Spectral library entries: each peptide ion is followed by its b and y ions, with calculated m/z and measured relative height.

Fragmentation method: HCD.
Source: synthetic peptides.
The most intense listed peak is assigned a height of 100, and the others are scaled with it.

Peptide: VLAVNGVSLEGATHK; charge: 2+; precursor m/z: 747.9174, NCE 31
147.113 -> I=12 = y1
213.160 -> I=93 = b2
284.197 -> I=100 = b3
383.265 -> I=11 = b4
385.219 -> I=15 = y3
456.257 -> I=5 = y4
497.308 -> I=3 = b5
499.767 -> I=2 = y10^2+
513.278 -> I=29 = y5
554.330 -> I=5 = b6
556.788 -> I=10 = y11^2+
641.841 -> I=13 = y13^2+
642.321 -> I=23 = y6
653.398 -> I=2 = b7
698.383 -> I=6 = y14^2+
755.405 -> I=18 = y7
842.437 -> I=88 = y8
941.505 -> I=18 = y9
998.527 -> I=52 = y10
1112.569 -> I=96 = y11
1211.663 -> I=25 = b13
1282.675 -> I=33 = y13
1395.759 -> I=2 = y14

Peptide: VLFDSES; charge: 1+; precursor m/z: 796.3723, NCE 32
213.160 -> I=100 = b2
235.092 -> I=3 = y2
322.124 -> I=12 = y3
360.228 -> I=8 = b3
475.255 -> I=13 = b4
562.287 -> I=8 = b5
584.220 -> I=7 = y5
691.330 -> I=3 = b6

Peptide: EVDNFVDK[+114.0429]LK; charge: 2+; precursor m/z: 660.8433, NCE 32
147.113 -> I=22 = y1
229.118 -> I=18 = b2
260.197 -> I=22 = y2
344.145 -> I=5 = b3
432.253 -> I=3 = y6^2+
458.188 -> I=6 = b4
489.274 -> I=2 = y7^2+
502.335 -> I=39 = y3
546.788 -> I=1 = y8^2+
596.322 -> I=1 = y9^2+
605.257 -> I=10 = b5
617.362 -> I=96 = y4
716.430 -> I=100 = y5
863.499 -> I=46 = y6
977.541 -> I=23 = y7
1092.568 -> I=59 = y8

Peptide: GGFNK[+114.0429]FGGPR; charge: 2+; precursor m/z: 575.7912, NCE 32
115.050 -> I=2 = b2
175.119 -> I=5 = y1
262.119 -> I=16 = b3
272.172 -> I=7 = y2
329.193 -> I=13 = y3
376.162 -> I=5 = b4
386.215 -> I=64 = y4
388.214 -> I=6 = y6^2+
445.236 -> I=13 = y7^2+
518.770 -> I=30 = y8^2+
533.283 -> I=100 = y5
547.281 -> I=14 = y9^2+
618.299 -> I=10 = b5
765.368 -> I=4 = b6
775.421 -> I=37 = y6
889.464 -> I=39 = y7
1036.532 -> I=4 = y8